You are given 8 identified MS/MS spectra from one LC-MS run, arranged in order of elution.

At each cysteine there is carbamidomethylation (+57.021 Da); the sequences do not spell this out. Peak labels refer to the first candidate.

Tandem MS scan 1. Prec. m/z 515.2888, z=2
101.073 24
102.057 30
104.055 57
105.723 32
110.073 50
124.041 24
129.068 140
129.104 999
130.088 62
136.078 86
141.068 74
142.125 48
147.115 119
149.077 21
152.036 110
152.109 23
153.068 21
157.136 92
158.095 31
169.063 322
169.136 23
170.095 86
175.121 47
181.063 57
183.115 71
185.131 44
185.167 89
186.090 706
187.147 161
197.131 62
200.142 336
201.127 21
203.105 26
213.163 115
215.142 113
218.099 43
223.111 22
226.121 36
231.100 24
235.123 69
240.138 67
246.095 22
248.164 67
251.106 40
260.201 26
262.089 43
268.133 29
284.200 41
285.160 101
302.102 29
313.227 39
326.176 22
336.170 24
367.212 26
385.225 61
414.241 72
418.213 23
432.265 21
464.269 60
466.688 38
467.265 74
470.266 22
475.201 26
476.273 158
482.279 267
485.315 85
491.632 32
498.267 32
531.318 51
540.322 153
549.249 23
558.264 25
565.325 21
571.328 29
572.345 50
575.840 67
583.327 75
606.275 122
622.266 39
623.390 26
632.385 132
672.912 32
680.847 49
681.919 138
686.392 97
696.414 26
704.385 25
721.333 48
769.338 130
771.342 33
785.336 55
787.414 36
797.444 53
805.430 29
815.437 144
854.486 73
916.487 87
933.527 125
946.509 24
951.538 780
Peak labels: y1+ at 147.115 | y2+ at 260.201 | y4+ at 485.315 | y5+ at 572.345 | y6+ at 686.392 | y7+ at 815.437 | y8+ at 916.487 | b2+ at 215.142 | y1-H2O+ at 129.104 | y1-NH3+ at 130.088 | b2-H2O+ at 197.131 | b3-H2O+ at 326.176 | a2+ at 187.147 | imm Q at 101.073 | imm E at 102.057
Top hit: LTENSPQLK - strong
Calculated mass: 1028.5502 Da; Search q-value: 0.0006; Order not shown by the fragments: P6-Q7

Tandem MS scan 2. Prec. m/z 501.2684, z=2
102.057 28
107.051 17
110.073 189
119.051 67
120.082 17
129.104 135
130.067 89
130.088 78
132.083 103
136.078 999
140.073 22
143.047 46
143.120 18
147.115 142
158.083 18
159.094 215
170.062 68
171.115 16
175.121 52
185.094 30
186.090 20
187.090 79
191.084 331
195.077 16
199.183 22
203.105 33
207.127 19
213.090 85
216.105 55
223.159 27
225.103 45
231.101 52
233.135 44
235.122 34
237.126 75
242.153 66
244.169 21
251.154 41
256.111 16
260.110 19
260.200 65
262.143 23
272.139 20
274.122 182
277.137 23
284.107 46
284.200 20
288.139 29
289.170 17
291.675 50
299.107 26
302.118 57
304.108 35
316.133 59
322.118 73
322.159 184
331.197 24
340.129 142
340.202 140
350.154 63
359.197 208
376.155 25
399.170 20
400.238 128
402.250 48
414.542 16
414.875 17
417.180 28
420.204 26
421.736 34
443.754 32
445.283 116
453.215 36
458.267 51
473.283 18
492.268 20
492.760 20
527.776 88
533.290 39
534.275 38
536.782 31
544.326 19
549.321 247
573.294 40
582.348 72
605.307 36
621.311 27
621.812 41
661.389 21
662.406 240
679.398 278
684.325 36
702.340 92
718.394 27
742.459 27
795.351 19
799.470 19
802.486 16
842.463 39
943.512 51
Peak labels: y1+ at 175.121 | y3+ at 402.250 | y4+ at 549.321 | y5+ at 662.406 | y6+ at 799.470 | y6++ at 400.238 | y7++ at 443.754 | b3+ at 340.129 | b4+ at 453.215 | y2-NH3+ at 272.139 | b3-H2O+ at 322.118 | precursor-H2O++ at 492.268 | imm H at 110.073 | imm F at 120.082
Top hit: DSHLFLNR - very strong
Calculated mass: 1000.5090 Da; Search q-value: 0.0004; Order not shown by the fragments: L6-N7
Further peaks fit a co-eluting peptide: DWEDVPDK [z=2] - y1+ at 147.115 | y2+ at 262.143 | b2+ at 302.118 | y3+ at 359.197 | y4+ at 458.267 | y5+ at 573.294 | y6+ at 702.340

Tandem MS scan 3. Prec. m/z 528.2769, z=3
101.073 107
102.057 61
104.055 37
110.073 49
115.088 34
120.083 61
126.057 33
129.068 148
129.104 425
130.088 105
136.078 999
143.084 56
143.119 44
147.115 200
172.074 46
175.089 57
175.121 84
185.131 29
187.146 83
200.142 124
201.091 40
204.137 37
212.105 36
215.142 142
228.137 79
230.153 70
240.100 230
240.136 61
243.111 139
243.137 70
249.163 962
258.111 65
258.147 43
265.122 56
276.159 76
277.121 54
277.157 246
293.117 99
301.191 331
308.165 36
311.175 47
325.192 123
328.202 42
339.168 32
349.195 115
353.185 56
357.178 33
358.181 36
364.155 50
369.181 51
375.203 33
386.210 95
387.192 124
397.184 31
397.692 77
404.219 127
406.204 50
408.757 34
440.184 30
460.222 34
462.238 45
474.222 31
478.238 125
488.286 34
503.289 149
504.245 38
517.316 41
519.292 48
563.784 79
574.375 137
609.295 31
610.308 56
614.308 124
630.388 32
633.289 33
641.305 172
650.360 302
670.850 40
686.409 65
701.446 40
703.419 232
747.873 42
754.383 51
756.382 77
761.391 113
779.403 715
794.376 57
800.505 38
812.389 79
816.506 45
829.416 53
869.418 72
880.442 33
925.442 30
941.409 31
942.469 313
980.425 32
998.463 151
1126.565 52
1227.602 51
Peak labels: y1+ at 147.115 | y3+ at 349.195 | y4+ at 478.238 | y5+ at 641.305 | y6+ at 754.383 | y7+ at 869.418 | y8+ at 998.463 | y9+ at 1126.565 | y9++ at 563.784 | y10+ at 1227.602 | y10++ at 614.308 | y11++ at 670.850 | y13++ at 756.382 | b2+ at 129.068 | b3+ at 243.111 | b8+ at 829.416 | y1-H2O+ at 129.104 | y1-NH3+ at 130.088 | y13-NH3++ at 747.873 | b4-NH3+ at 339.168 | b8-NH3+ at 812.389 | b8-H2O++ at 406.204 | b11-NH3++ at 609.295 | a2+ at 101.073 | int YEA at 364.155 | int GNIT at 386.210 | imm E at 102.057 | imm M at 104.055 | imm Y at 136.078
Top hit: AGNITKEDLYEAMK - strong
Calculated mass: 1581.7709 Da; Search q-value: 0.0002; Order not shown by the fragments: A12-M13
Further peaks fit a co-eluting peptide: LYEFVQEK [z=2] - y2+ at 276.159 | b2+ at 277.157 | y3+ at 404.219 | y4+ at 503.289 | y5+ at 650.360 | y6+ at 779.403 | y7+ at 942.469

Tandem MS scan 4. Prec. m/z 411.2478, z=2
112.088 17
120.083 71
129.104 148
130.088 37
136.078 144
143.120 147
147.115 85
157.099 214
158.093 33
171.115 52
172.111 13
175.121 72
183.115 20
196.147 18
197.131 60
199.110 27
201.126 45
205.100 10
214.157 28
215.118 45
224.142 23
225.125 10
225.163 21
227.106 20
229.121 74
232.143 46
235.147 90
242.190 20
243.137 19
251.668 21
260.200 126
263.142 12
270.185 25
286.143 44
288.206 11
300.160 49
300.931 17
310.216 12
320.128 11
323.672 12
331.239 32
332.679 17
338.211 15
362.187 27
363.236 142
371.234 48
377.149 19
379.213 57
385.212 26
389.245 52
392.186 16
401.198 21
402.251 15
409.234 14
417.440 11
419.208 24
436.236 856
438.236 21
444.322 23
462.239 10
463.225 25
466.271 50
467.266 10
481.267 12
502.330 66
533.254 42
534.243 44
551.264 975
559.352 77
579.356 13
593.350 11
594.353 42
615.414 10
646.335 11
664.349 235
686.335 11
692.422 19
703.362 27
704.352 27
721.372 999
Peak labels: y1+ at 147.115 | y2+ at 260.200 | y3+ at 331.239 | y4+ at 444.322 | y5+ at 559.352 | b2+ at 263.142 | y1-H2O+ at 129.104 | y1-NH3+ at 130.088 | y2-H2O+ at 242.190 | a2+ at 235.147 | imm Y at 136.078
Top hit: VYDIALK - strong
Calculated mass: 820.4695 Da; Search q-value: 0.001; Order not shown by the fragments: V1-Y2

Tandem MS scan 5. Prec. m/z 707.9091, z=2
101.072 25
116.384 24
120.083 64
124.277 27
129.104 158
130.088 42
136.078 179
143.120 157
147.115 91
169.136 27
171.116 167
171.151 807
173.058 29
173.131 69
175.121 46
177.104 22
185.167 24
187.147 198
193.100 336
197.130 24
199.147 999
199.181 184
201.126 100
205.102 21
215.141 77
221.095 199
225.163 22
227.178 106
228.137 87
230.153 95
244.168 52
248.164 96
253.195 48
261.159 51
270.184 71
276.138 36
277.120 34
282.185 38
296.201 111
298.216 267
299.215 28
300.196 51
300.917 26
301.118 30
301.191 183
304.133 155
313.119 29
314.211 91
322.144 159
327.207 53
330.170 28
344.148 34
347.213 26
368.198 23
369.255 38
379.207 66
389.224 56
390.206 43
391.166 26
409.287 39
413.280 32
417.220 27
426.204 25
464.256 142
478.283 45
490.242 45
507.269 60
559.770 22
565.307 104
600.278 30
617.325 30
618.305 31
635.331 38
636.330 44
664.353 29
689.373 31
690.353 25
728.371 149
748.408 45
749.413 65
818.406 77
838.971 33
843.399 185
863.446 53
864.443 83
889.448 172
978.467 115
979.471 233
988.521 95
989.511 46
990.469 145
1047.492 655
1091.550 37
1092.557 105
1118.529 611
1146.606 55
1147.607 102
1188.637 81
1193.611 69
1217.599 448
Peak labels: y1+ at 147.115 | y3+ at 261.159 | y4+ at 390.206 | y8+ at 818.406 | y9+ at 889.448 | y10+ at 988.521 | y12+ at 1188.637 | b2+ at 227.178 | b3+ at 314.211 | y1-H2O+ at 129.104 | y1-NH3+ at 130.088 | b3-H2O+ at 296.201 | b4-H2O+ at 409.287 | a2+ at 199.181
Top hit: LLSLVASNNIEGGK - strong
Calculated mass: 1413.7827 Da; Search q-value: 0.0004; Order not shown by the fragments: S7-I10
Further peaks fit a co-eluting peptide: VVVAGFDYTYGPK [z=2] - b2+ at 199.147 | y2+ at 244.168 | b3+ at 298.216 | y3+ at 301.191 | b4+ at 369.255 | y4+ at 464.256 | y5+ at 565.307 | y6+ at 728.371 | y7+ at 843.399 | y8+ at 990.469 | y9+ at 1047.492 | y10+ at 1118.529 | y11+ at 1217.599

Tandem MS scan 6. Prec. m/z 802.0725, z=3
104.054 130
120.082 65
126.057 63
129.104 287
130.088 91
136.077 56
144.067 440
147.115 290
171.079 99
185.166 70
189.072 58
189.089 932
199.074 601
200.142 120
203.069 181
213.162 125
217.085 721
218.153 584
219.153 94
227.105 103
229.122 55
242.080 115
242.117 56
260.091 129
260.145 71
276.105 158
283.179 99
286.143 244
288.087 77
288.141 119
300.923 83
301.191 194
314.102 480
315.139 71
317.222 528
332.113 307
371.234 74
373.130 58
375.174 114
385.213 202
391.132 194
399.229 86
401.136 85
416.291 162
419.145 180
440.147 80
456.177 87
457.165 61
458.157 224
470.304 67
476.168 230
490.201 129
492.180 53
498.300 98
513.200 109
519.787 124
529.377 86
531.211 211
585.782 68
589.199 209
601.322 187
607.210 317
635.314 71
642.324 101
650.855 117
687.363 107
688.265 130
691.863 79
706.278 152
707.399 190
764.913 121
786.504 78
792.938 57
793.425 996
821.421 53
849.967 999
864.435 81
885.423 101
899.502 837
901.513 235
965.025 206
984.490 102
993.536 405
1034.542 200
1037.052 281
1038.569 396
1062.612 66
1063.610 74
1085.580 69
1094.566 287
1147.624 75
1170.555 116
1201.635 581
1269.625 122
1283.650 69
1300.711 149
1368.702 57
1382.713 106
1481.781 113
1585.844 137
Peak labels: y1+ at 147.115 | y2+ at 218.153 | y3+ at 317.222 | y4+ at 416.291 | y5+ at 529.377 | y8+ at 901.513 | y9+ at 1038.569 | y9++ at 519.787 | y10+ at 1201.635 | y10++ at 601.322 | y11+ at 1300.711 | y11++ at 650.855 | y12++ at 707.399 | y13++ at 764.913 | y14+ at 1585.844 | y14++ at 793.425 | y15++ at 849.967 | y16++ at 899.502 | y17++ at 965.025 | y18++ at 993.536 | y19++ at 1037.052 | y20++ at 1094.566 | b2+ at 217.085 | b3+ at 332.113 | b4+ at 419.145 | b5+ at 476.168 | b6+ at 607.210 | b7+ at 706.278 | y1-H2O+ at 129.104 | y1-NH3+ at 130.088 | y2-H2O+ at 200.142 | b2-H2O+ at 199.074 | b3-H2O+ at 314.102 | b4-H2O+ at 401.136 | b5-H2O+ at 458.157 | b6-H2O+ at 589.199 | b7-H2O+ at 688.265 | a2+ at 189.089 | int VL-CO at 185.166 | int GM at 189.072 | int DS at 203.069 | int VL at 213.162 | int DL at 229.122 | int DSG-H2O at 242.080 | int DSG at 260.091 | int SGM at 276.105 | int LGD at 286.143 | int GMV at 288.141 | int SGMV at 375.174 | int VLGD at 385.213 | int DSGM at 391.132 | int LGDL at 399.229 | imm M at 104.054 | imm Y at 136.077
Top hit: DTDSGMVLGDLVYHDQELVVAK - very strong
Calculated mass: 2403.1628 Da; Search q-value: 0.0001; Order not shown by the fragments: D1-T2, D15-E17
Further peaks fit a co-eluting peptide: DNPEIGIMDAITASR [z=2] - b4+ at 456.177 | y8+ at 864.435 | y10+ at 1034.542 | y11+ at 1147.624

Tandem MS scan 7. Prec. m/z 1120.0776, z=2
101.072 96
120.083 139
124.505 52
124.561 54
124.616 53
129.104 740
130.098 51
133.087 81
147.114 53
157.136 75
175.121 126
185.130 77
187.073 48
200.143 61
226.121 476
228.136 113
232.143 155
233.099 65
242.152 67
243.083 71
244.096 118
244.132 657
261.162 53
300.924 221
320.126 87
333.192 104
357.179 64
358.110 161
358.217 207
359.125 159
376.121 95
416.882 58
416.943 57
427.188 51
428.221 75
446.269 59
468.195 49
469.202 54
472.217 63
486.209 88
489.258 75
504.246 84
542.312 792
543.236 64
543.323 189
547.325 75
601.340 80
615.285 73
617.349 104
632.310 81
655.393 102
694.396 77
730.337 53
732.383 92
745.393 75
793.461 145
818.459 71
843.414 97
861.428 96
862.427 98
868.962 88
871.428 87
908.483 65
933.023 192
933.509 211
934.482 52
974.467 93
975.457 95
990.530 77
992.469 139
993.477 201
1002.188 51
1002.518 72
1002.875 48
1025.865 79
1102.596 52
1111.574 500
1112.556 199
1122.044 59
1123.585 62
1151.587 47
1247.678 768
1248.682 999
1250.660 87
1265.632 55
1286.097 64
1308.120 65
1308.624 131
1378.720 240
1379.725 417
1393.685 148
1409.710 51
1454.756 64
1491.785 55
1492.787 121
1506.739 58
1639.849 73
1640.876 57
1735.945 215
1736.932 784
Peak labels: y1+ at 175.121 | y2+ at 232.143 | y3+ at 333.192 | y5+ at 547.325 | y6+ at 694.396 | y7+ at 793.461 | y11+ at 1247.678 | y12+ at 1378.720 | y15+ at 1735.945 | b3+ at 376.121 | b7+ at 861.428 | b8+ at 992.469 | b2-H2O+ at 243.083 | b3-H2O+ at 358.110 | b4-H2O+ at 486.209 | b6-H2O+ at 730.337 | b7-H2O+ at 843.414 | b8-H2O+ at 974.467 | a2+ at 233.099 | int PFL at 358.217 | int PFLM at 489.258 | imm F at 120.083 | b7+ isotope at 862.427 | y11+ isotope at 1248.682
Top hit: EMDKPFLMPIEDVFTITGR - very strong
Calculated mass: 2238.1065 Da; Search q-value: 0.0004; Order not shown by the fragments: E1-D3, P5-L7, P9-D12, T15-I16

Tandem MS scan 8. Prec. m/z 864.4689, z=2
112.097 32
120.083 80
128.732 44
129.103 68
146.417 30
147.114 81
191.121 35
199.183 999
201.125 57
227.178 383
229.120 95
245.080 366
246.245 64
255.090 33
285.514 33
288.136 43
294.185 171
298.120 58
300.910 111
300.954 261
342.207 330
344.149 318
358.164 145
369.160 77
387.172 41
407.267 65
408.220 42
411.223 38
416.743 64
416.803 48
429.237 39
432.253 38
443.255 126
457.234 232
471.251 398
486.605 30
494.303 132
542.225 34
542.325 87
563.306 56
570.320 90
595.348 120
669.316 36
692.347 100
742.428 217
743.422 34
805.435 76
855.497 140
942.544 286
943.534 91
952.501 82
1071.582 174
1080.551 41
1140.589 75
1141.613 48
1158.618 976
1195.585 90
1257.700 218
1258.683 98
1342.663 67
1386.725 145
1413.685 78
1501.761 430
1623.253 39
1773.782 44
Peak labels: y1+ at 147.114 | y2+ at 294.185 | y3+ at 407.267 | y4+ at 494.303 | y5+ at 595.348 | y6+ at 742.428 | y8+ at 942.544 | y9+ at 1071.582 | y10+ at 1158.618 | y12+ at 1386.725 | y13+ at 1501.761 | b2+ at 227.178 | b3+ at 342.207 | b4+ at 471.251 | b5+ at 570.320 | y1-H2O+ at 129.103 | a2+ at 199.183 | a4+ at 443.255 | a5+ at 542.325 | int SI at 201.125 | int ID at 229.120 | int DE at 245.080 | int DEV at 344.149 | int IDE at 358.164 | int IDEV at 457.234 | imm F at 120.083
Top hit: LIDEVSESIFTSIFK - very strong
Calculated mass: 1726.9029 Da; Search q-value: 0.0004; Order not shown by the fragments: S8-I9
Further peaks fit a co-eluting peptide: EWAFDQFIEMTVGR [z=2] - b3+ at 387.172 | y5+ at 563.306 | y6+ at 692.347 | y7+ at 805.435 | y8+ at 952.501 | y10+ at 1195.585 | y11+ at 1342.663

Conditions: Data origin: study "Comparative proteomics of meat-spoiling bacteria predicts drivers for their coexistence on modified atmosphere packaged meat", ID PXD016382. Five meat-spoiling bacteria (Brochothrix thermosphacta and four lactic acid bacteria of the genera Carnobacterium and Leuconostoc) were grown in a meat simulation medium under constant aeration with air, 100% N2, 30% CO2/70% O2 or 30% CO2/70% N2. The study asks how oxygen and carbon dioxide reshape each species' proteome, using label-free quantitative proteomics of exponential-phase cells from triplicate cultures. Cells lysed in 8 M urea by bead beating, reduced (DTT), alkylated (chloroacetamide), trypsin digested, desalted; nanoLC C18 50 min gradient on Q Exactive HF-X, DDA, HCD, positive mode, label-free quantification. Experimental condition: material: bacterial cells; medium: meat simulation medium; time: exponential growth phase. Enzymatic digestion was performed using trypsin. Fragmentation was carried out by HCD, with Q Exactive HF-X as the instrument.